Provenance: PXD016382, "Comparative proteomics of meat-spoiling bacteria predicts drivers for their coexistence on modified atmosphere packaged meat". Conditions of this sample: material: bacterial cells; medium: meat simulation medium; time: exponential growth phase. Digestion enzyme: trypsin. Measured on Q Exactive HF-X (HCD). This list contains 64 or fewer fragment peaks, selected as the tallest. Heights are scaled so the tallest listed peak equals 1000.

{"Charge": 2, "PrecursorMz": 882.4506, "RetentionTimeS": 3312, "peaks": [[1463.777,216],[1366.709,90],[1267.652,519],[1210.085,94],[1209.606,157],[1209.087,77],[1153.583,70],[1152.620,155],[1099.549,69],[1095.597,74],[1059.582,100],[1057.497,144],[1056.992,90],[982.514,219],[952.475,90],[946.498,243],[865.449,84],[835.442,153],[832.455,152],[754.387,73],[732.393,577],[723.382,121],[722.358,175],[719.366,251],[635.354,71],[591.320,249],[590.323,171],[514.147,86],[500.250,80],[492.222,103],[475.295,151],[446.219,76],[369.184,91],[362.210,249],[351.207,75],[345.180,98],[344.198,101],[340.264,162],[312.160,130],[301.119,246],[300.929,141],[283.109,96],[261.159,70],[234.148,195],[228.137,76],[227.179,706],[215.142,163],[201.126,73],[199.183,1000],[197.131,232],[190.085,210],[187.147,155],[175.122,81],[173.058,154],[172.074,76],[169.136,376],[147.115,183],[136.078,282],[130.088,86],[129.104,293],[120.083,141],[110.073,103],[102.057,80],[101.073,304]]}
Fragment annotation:
- y1 +K, 147.12
- y2 +N, 261.16
- y3 +T, 362.21
- y6 +GTA, 591.32
- y7 +M, 722.36
- y8 +L, 835.44
- y9 +F, 982.51
- y10 +L, 1095.60
- y11 +G, 1152.62
- y12 +N[Deamidated], 1267.65
- y13 +V, 1366.71
- y14 +P, 1463.78
- y14++, 732.39
- b2 +DG, 173.06
- b3 +Q, 301.12
- y1-H2O, 129.10
- y1-NH3, 130.09
- y3-H2O, 344.20
- y3-NH3, 345.18
- y14-H2O++, 723.38
- b3-H2O, 283.11
- int. PVN[Deamidated], 312.16
- int. PVN[Deamidated]G, 369.18
- Q immonium, 101.07
- F immonium, 120.08
Peptide matches:
- DGQPVN[Deamidated]GLFLMGTATNK 99%
Modified residues: deamidation on N6 | Formula: C76H122N20O26S | Explained intensity: 42% | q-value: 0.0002 | Source protein: HD domain-containing protein (BTBSAS_60087, A0A1D2L385) | Location: 63-79 | Observed mass: 1762.887 Da | Residues the ladder does not order: D1-G2, G12-A14